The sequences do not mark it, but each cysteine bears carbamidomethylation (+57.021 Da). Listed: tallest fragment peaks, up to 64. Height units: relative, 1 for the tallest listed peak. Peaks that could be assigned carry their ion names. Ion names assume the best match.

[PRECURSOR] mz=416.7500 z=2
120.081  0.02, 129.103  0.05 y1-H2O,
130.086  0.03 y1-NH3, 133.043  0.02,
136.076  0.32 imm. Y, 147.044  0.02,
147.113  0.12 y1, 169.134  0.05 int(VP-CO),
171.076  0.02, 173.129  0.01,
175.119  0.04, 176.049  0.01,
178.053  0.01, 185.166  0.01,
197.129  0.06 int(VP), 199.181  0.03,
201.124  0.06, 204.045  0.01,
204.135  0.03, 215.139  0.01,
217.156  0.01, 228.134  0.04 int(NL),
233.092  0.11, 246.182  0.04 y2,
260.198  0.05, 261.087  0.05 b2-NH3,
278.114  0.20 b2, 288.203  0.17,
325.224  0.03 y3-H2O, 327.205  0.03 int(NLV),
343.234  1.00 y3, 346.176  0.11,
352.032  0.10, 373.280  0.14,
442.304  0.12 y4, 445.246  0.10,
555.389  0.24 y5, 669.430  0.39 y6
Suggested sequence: YNLVPVK 99%
Chemical formula: C40H65N9O10 | Precursor error: +0.0 ppm | Intensity explained: 72% | Backbone bonds with an ion: 6 of 6 | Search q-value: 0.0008 | Protein's organism: Homo sapiens | Termini: one end was not made by the enzyme | Residues the ladder does not order: none

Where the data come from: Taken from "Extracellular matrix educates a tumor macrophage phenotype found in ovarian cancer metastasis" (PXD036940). The sample comes from Homo sapiens. The study asks whether the tumor extracellular matrix directly educates tumor-associated macrophage phenotypes in ovarian cancer omental metastasis. Patient metastatic tissues were decellularized, and their ECM composition was profiled by ECM-focused proteomics; these profiles were grouped into ECM composition groups and related to disease score and immune cell counts. Monocytes were then cultured on the decellularized tissues. Sample details: clinical group: ovarian cancer metastasis; extract: ECM enrichment, urea solubilization, trypsin digest. The protease here was trypsin. Data acquired on Q Exactive.